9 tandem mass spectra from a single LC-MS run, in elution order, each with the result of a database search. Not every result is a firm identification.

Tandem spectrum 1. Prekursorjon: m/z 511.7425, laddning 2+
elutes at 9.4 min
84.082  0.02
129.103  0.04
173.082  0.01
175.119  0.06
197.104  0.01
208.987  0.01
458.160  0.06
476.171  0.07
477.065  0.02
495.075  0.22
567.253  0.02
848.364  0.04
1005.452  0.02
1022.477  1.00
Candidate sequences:
* GRNQGGYDR (prob. 90%)
Labelled peaks:
84.082  0.02 [none]
129.103  0.04 [none]
173.082  0.01 [none]
175.119  0.06 [y1]
197.104  0.01 [b2-NH3]
208.987  0.01 [none]
458.160  0.06 [none]
476.171  0.07 [none]
477.065  0.02 [none]
495.075  0.22 [none]
567.253  0.02 [y5]
848.364  0.04 [b8]
1005.452  0.02 [none]
1022.477  1.00 [precursor]

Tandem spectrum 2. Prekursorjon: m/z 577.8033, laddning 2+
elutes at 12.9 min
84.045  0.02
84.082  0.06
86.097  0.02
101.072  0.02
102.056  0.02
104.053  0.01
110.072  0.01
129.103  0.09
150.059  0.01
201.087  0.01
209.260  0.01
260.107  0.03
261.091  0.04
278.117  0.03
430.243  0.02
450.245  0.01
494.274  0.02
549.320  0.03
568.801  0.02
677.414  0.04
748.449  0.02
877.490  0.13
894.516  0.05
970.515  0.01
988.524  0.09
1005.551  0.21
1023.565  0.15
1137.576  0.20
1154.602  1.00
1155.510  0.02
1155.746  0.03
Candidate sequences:
* TRYKKAEQM (prob. 99%)
Labelled peaks:
84.045  0.02 [immonium E-H2O]
84.082  0.06 [immonium K-NH3]
86.097  0.02 [none]
101.072  0.02 [immonium Q]
102.056  0.02 [immonium E]
104.053  0.01 [immonium M]
110.072  0.01 [none]
129.103  0.09 [none]
150.059  0.01 [y1]
201.087  0.01 [none]
209.260  0.01 [none]
260.107  0.03 [y2-H2O]
261.091  0.04 [y2-NH3]
278.117  0.03 [y2]
430.243  0.02 [b7-H2O++]
450.245  0.01 [none]
494.274  0.02 [b8-H2O++]
549.320  0.03 [b4]
568.801  0.02 [precursor-H2O++]
677.414  0.04 [b5]
748.449  0.02 [b6]
877.490  0.13 [b7]
894.516  0.05 [none]
970.515  0.01 [none]
988.524  0.09 [b8-NH3]
1005.551  0.21 [b8]
1023.565  0.15 [none]
1137.576  0.20 [none]
1154.602  1.00 [precursor]
1155.510  0.02 [none]
1155.746  0.03 [none]

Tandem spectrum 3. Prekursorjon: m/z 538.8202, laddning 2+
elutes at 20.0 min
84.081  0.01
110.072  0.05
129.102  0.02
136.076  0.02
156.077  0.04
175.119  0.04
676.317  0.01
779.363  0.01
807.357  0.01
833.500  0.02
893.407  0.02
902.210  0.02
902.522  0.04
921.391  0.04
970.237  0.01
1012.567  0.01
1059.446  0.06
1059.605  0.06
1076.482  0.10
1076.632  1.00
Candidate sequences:
* SRQGVFVKR (prob. 75%)
Labelled peaks:
84.081  0.01 [immonium K-NH3]
110.072  0.05 [none]
129.102  0.02 [none]
136.076  0.02 [none]
156.077  0.04 [none]
175.119  0.04 [y1]
676.317  0.01 [none]
779.363  0.01 [none]
807.357  0.01 [none]
833.500  0.02 [y7]
893.407  0.02 [none]
902.210  0.02 [none]
902.522  0.04 [b8]
921.391  0.04 [none]
970.237  0.01 [none]
1012.567  0.01 [none]
1059.446  0.06 [none]
1059.605  0.06 [none]
1076.482  0.10 [none]
1076.632  1.00 [precursor]

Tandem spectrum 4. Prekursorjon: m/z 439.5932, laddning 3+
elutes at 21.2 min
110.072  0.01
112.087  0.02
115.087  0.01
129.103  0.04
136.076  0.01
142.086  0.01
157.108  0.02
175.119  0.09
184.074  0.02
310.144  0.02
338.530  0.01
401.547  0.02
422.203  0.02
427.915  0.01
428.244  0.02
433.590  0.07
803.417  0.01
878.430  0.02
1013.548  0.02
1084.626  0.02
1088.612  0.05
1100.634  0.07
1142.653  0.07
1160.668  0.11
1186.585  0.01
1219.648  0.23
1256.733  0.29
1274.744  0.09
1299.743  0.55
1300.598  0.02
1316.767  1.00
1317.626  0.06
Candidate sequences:
* RRFVEQVARR (prob. 90%)
Labelled peaks:
110.072  0.01 [none]
112.087  0.02 [immonium R-NH3]
115.087  0.01 [none]
129.103  0.04 [none]
136.076  0.01 [none]
142.086  0.01 [none]
157.108  0.02 [b2++]
175.119  0.09 [y1]
184.074  0.02 [none]
310.144  0.02 [none]
338.530  0.01 [none]
401.547  0.02 [none]
422.203  0.02 [none]
427.915  0.01 [none]
428.244  0.02 [none]
433.590  0.07 [precursor-H2O+++]
803.417  0.01 [none]
878.430  0.02 [none]
1013.548  0.02 [none]
1084.626  0.02 [none]
1088.612  0.05 [none]
1100.634  0.07 [none]
1142.653  0.07 [b9]
1160.668  0.11 [y9]
1186.585  0.01 [none]
1219.648  0.23 [none]
1256.733  0.29 [none]
1274.744  0.09 [none]
1299.743  0.55 [none]
1300.598  0.02 [none]
1316.767  1.00 [precursor]
1317.626  0.06 [none]

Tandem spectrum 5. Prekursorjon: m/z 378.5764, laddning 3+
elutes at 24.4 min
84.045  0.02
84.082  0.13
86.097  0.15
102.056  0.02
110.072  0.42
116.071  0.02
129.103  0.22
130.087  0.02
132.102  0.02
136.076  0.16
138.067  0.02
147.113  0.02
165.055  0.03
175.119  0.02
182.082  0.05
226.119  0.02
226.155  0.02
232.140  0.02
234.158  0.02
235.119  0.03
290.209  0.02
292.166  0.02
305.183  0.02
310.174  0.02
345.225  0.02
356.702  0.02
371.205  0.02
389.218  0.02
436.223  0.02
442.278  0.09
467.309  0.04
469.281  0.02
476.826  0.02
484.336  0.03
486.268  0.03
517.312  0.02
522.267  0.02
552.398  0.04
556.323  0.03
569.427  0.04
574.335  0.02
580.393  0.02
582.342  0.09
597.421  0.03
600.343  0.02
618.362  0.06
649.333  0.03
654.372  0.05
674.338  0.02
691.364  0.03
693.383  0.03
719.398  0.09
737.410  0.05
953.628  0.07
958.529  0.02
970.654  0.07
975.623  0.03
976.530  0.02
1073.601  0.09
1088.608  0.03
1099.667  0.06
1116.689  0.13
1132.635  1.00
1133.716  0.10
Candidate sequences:
* KRAKILNKY (prob. 90%)
Labelled peaks:
84.045  0.02 [none]
84.082  0.13 [immonium K-NH3]
86.097  0.15 [immonium L/I]
102.056  0.02 [none]
110.072  0.42 [none]
116.071  0.02 [none]
129.103  0.22 [none]
130.087  0.02 [none]
132.102  0.02 [none]
136.076  0.16 [immonium Y]
138.067  0.02 [none]
147.113  0.02 [none]
165.055  0.03 [none]
175.119  0.02 [none]
182.082  0.05 [y1]
226.119  0.02 [none]
226.155  0.02 [none]
232.140  0.02 [none]
234.158  0.02 [b4-NH3++]
235.119  0.03 [none]
290.209  0.02 [b5-H2O++]
292.166  0.02 [y2-H2O]
305.183  0.02 [none]
310.174  0.02 [y2]
345.225  0.02 [none]
356.702  0.02 [none]
371.205  0.02 [none]
389.218  0.02 [none]
436.223  0.02 [none]
442.278  0.09 [none]
467.309  0.04 [b4-NH3]
469.281  0.02 [none]
476.826  0.02 [b8++]
484.336  0.03 [b4]
486.268  0.03 [none]
517.312  0.02 [none]
522.267  0.02 [none]
552.398  0.04 [none]
556.323  0.03 [none]
569.427  0.04 [a5]
574.335  0.02 [none]
580.393  0.02 [b5-NH3]
582.342  0.09 [none]
597.421  0.03 [b5]
600.343  0.02 [none]
618.362  0.06 [none]
649.333  0.03 [none]
654.372  0.05 [none]
674.338  0.02 [none]
691.364  0.03 [none]
693.383  0.03 [none]
719.398  0.09 [none]
737.410  0.05 [none]
953.628  0.07 [none]
958.529  0.02 [none]
970.654  0.07 [none]
975.623  0.03 [none]
976.530  0.02 [none]
1073.601  0.09 [none]
1088.608  0.03 [none]
1099.667  0.06 [none]
1116.689  0.13 [none]
1132.635  1.00 [none]
1133.716  0.10 [precursor]
Probable second peptide in the scan: RRYTNPIGR (3+), giving y1 175.12, y2 232.14, y3 345.23, y4 442.28, y5 556.32, b5 691.36, b8 958.53, y8 976.53

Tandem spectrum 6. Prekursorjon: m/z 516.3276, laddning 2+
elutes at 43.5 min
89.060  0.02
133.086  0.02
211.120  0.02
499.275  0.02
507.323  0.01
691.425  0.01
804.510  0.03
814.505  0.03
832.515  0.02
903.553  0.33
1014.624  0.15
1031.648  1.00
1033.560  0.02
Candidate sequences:
* ARLFGIRAK (prob. 90%)
Labelled peaks:
89.060  0.02 [none]
133.086  0.02 [none]
211.120  0.02 [b2-NH3]
499.275  0.02 [none]
507.323  0.01 [precursor-H2O++]
691.425  0.01 [y6]
804.510  0.03 [y7]
814.505  0.03 [b7]
832.515  0.02 [none]
903.553  0.33 [none]
1014.624  0.15 [none]
1031.648  1.00 [precursor]
1033.560  0.02 [none]

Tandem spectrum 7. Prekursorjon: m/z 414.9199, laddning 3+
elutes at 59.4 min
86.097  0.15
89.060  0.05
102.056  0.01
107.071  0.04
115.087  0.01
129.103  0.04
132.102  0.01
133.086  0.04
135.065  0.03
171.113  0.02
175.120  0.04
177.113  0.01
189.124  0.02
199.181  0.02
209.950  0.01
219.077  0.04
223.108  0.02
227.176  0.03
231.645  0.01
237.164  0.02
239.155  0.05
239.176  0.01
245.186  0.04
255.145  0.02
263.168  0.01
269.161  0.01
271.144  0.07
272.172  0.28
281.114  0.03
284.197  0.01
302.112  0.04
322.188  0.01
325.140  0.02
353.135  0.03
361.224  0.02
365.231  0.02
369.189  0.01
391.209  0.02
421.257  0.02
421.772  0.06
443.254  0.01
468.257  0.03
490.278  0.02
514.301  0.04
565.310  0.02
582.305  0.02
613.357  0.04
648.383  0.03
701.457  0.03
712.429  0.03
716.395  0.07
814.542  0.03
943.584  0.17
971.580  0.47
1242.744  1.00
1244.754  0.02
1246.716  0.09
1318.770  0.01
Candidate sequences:
* RRVFGLLERP (prob. 90%)
Labelled peaks:
86.097  0.15 [immonium L/I]
89.060  0.05 [none]
102.056  0.01 [immonium E]
107.071  0.04 [none]
115.087  0.01 [none]
129.103  0.04 [none]
132.102  0.01 [none]
133.086  0.04 [none]
135.065  0.03 [none]
171.113  0.02 [none]
175.120  0.04 [none]
177.113  0.01 [none]
189.124  0.02 [none]
199.181  0.02 [none]
209.950  0.01 [none]
219.077  0.04 [none]
223.108  0.02 [none]
227.176  0.03 [none]
231.645  0.01 [none]
237.164  0.02 [none]
239.155  0.05 [none]
239.176  0.01 [none]
245.186  0.04 [none]
255.145  0.02 [y2-NH3]
263.168  0.01 [none]
269.161  0.01 [none]
271.144  0.07 [none]
272.172  0.28 [y2]
281.114  0.03 [none]
284.197  0.01 [internal-GLL]
302.112  0.04 [none]
322.188  0.01 [none]
325.140  0.02 [none]
353.135  0.03 [none]
361.224  0.02 [none]
365.231  0.02 [b6++]
369.189  0.01 [none]
391.209  0.02 [none]
421.257  0.02 [none]
421.772  0.06 [b7++]
443.254  0.01 [none]
468.257  0.03 [none]
490.278  0.02 [none]
514.301  0.04 [y4]
565.310  0.02 [none]
582.305  0.02 [none]
613.357  0.04 [none]
648.383  0.03 [none]
701.457  0.03 [none]
712.429  0.03 [b6-NH3]
716.395  0.07 [none]
814.542  0.03 [none]
943.584  0.17 [a8]
971.580  0.47 [b8]
1242.744  1.00 [precursor]
1244.754  0.02 [none]
1246.716  0.09 [none]
1318.770  0.01 [none]

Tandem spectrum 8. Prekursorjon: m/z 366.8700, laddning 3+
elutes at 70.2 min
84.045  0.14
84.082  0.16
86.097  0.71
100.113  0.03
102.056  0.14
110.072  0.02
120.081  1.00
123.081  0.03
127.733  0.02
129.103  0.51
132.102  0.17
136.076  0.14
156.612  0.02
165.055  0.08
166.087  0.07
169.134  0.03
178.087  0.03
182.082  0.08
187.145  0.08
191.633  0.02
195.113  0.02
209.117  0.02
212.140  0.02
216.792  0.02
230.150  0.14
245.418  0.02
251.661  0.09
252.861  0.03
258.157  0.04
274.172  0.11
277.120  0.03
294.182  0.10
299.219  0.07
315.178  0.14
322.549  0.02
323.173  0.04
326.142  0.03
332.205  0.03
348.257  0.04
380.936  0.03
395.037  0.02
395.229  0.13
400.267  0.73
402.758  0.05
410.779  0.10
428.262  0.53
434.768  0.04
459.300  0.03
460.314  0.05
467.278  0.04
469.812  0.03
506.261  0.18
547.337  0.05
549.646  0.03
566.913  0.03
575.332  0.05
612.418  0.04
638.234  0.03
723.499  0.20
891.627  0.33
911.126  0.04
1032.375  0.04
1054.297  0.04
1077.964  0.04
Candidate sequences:
* TRGIFETKF (prob. 99%)
Labelled peaks:
84.045  0.14 [immonium E-H2O]
84.082  0.16 [immonium K-NH3]
86.097  0.71 [immonium L/I]
100.113  0.03 [none]
102.056  0.14 [immonium E]
110.072  0.02 [none]
120.081  1.00 [immonium F]
123.081  0.03 [none]
127.733  0.02 [none]
129.103  0.51 [none]
132.102  0.17 [none]
136.076  0.14 [none]
156.612  0.02 [none]
165.055  0.08 [none]
166.087  0.07 [y1]
169.134  0.03 [none]
178.087  0.03 [none]
182.082  0.08 [none]
187.145  0.08 [none]
191.633  0.02 [none]
195.113  0.02 [none]
209.117  0.02 [none]
212.140  0.02 [internal-TK-H2O]
216.792  0.02 [none]
230.150  0.14 [internal-TK]
245.418  0.02 [none]
251.661  0.09 [none]
252.861  0.03 [none]
258.157  0.04 [b2]
274.172  0.11 [none]
277.120  0.03 [internal-FE]
294.182  0.10 [y2]
299.219  0.07 [none]
315.178  0.14 [b3]
322.549  0.02 [none]
323.173  0.04 [none]
326.142  0.03 [none]
332.205  0.03 [none]
348.257  0.04 [none]
380.936  0.03 [none]
395.037  0.02 [none]
395.229  0.13 [y3]
400.267  0.73 [a4]
402.758  0.05 [none]
410.779  0.10 [none]
428.262  0.53 [b4]
434.768  0.04 [none]
459.300  0.03 [none]
460.314  0.05 [none]
467.278  0.04 [none]
469.812  0.03 [none]
506.261  0.18 [y4-H2O]
547.337  0.05 [a5]
549.646  0.03 [none]
566.913  0.03 [none]
575.332  0.05 [b5]
612.418  0.04 [none]
638.234  0.03 [none]
723.499  0.20 [none]
891.627  0.33 [none]
911.126  0.04 [none]
1032.375  0.04 [none]
1054.297  0.04 [none]
1077.964  0.04 [none]

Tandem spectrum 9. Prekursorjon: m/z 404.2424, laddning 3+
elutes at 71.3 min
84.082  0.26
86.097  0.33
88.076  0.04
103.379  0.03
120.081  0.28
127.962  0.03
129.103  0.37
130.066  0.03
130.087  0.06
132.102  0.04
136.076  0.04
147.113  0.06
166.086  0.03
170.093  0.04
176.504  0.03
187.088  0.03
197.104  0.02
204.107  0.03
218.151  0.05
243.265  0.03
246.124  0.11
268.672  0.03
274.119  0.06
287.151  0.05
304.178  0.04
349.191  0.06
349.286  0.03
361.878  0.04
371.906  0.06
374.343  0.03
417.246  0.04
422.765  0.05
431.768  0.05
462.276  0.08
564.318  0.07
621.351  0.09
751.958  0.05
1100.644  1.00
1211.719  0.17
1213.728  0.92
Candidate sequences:
* FRFLGKLMAK (prob. 99%)
Labelled peaks:
84.082  0.26 [immonium K-NH3]
86.097  0.33 [immonium L/I]
88.076  0.04 [none]
103.379  0.03 [none]
120.081  0.28 [immonium F]
127.962  0.03 [none]
129.103  0.37 [y1-H2O]
130.066  0.03 [none]
130.087  0.06 [y1-NH3]
132.102  0.04 [none]
136.076  0.04 [none]
147.113  0.06 [y1]
166.086  0.03 [none]
170.093  0.04 [none]
176.504  0.03 [none]
187.088  0.03 [none]
197.104  0.02 [none]
204.107  0.03 [none]
218.151  0.05 [y2]
243.265  0.03 [none]
246.124  0.11 [none]
268.672  0.03 [none]
274.119  0.06 [none]
287.151  0.05 [b2-NH3]
304.178  0.04 [b2]
349.191  0.06 [y3]
349.286  0.03 [none]
361.878  0.04 [none]
371.906  0.06 [none]
374.343  0.03 [none]
417.246  0.04 [none]
422.765  0.05 [b7-H2O++]
431.768  0.05 [b7++]
462.276  0.08 [y4]
564.318  0.07 [none]
621.351  0.09 [b5]
751.958  0.05 [none]
1100.644  1.00 [none]
1211.719  0.17 [none]
1213.728  0.92 [none]

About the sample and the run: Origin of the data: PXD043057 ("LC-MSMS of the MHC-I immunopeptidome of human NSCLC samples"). Organism: Homo sapiens. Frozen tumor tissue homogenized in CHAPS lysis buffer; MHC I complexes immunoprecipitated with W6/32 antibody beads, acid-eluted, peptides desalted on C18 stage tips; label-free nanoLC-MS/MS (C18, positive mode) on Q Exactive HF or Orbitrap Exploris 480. Prep note: protease digestion skipped.